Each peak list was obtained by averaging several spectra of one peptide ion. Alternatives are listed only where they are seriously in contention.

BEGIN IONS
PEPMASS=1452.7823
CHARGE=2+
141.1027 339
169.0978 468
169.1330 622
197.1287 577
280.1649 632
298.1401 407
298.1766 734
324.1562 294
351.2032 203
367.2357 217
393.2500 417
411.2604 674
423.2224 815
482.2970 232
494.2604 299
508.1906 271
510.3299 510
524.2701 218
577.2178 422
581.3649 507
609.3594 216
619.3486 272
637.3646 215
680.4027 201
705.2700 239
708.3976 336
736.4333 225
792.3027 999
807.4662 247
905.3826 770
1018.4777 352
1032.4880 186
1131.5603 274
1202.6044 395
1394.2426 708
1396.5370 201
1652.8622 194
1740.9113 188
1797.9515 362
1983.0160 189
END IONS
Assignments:
  169.10 b2
  298.14 b3
  494.26 b5
  708.40 b7
  807.47 b8
  141.10 a2
  680.40 a7
Best candidate: APEPVTLVAIGPLTNIALLLSQC[Carbamidomethyl]PEC[Carbamidomethyl]K 60% / something else 40%

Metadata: Source species: Escherichia coli. Fragmentation technique: HCD.